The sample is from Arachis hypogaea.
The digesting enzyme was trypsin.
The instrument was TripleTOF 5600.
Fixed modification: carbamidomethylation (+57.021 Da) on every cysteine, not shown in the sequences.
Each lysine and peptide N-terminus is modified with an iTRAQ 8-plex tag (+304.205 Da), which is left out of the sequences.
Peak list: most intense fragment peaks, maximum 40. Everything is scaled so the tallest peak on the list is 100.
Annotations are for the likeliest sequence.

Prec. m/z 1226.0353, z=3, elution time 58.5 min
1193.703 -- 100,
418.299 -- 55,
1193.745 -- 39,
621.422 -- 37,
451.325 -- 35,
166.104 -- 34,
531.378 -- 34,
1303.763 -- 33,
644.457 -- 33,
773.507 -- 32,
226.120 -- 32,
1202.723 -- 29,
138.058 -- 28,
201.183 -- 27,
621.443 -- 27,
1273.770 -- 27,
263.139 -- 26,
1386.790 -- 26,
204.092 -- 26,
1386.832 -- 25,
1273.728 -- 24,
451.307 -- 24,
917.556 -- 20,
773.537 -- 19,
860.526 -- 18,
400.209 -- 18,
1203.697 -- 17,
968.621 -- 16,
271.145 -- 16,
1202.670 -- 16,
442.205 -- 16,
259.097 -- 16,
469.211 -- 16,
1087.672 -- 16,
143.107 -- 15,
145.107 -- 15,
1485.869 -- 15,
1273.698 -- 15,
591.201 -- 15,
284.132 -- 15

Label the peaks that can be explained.
1193.703 (y8) | 418.299 (b1) | 621.422 (y3) | 451.325 (y1) | 531.378 (b2) | 1303.763 (y9-H2O) | 644.457 (b3) | 773.507 (b4) | 226.120 (internal-QP) | 1386.832 (b11) | 1273.728 (b10) | 917.556 (b6) | 860.526 (b5) | 968.621 (y6) | 1202.670 (b9) | 1087.672 (b8) | 1485.869 (b12)

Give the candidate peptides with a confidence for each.
ILLESGLGDAIVGGGVEDELLQPQFSIGLK - near certain

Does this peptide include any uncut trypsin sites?
The peptide contains none.

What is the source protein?
Peptidase M16C associated domain-containing protein (Ahy_A09g044769, A0A445BKQ6), residues 428 to 457 (not unique: other genes encoding it, 1).

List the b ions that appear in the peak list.
b1, b2, b3, b4, b5, b6, b8, b9, b10, b11 and b12.

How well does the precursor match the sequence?
m/z calculated: 1226.0271. Resulting error: +6.7 ppm.